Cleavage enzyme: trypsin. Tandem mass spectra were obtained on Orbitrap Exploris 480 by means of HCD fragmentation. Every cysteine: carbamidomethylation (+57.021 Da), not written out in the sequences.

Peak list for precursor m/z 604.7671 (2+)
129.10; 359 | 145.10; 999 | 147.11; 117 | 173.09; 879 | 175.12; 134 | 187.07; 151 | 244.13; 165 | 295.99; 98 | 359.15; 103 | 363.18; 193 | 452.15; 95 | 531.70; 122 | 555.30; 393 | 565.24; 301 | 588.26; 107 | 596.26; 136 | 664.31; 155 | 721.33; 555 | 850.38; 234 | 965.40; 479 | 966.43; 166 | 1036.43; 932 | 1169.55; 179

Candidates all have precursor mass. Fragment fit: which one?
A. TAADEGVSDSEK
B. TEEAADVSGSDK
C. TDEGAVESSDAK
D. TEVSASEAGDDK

Answer: A

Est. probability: 0.99
Ions assigned:
* 129.10 = y1-18
* 145.10 = a2
* 147.11 = y1
* 173.09 = b2
* 187.07 = internal-AD
* 244.13 = b3
* 359.15 = b4
* 363.18 = y3
* 565.24 = y5
* 664.31 = y6
* 721.33 = y7
* 965.40 = y9
* 1036.43 = y10